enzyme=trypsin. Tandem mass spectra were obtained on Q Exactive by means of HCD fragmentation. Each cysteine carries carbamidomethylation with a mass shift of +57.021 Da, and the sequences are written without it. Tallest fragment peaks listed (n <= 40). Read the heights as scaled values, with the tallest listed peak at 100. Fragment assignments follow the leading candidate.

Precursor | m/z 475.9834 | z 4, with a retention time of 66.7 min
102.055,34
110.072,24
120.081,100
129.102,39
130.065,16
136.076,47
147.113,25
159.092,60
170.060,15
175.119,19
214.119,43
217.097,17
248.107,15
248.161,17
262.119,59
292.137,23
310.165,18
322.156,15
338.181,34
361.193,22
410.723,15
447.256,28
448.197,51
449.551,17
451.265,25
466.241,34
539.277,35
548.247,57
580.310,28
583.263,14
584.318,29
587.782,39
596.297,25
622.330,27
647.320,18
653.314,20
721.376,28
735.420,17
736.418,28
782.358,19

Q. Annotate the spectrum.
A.
- y1 +K, 147.113
- y2 +T, 248.161
- y4 +AQ, 447.256
- y5 +H, 584.318
- y6 +H, 721.376
- y6²⁺, 361.193
- y7²⁺ +V, 410.723
- y10²⁺ +GAE, 539.277
- y11²⁺ +N, 596.297
- b2 +FN, 262.119
- b3 +W, 448.197
- y1-H2O, 129.102
- y8-H2O²⁺, 466.241
- y11-NH3²⁺, 587.782
- internal VN, 214.119
- imm(E), 102.055
- imm(H), 110.072
- imm(F), 120.081
- imm(Y), 136.076
- imm(W), 159.092

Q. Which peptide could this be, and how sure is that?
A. FNWYVNGAEVHHAQTK
Assignment confidence: secure
Not ruled out: none close

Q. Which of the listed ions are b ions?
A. b2 and b3.

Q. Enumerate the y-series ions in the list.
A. y1, y2, y4, y5, y6, y7, y10 and y11.

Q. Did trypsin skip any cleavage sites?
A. None.

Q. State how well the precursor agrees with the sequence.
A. The deviation from the calculated m/z of 475.9827 is +1.5 ppm.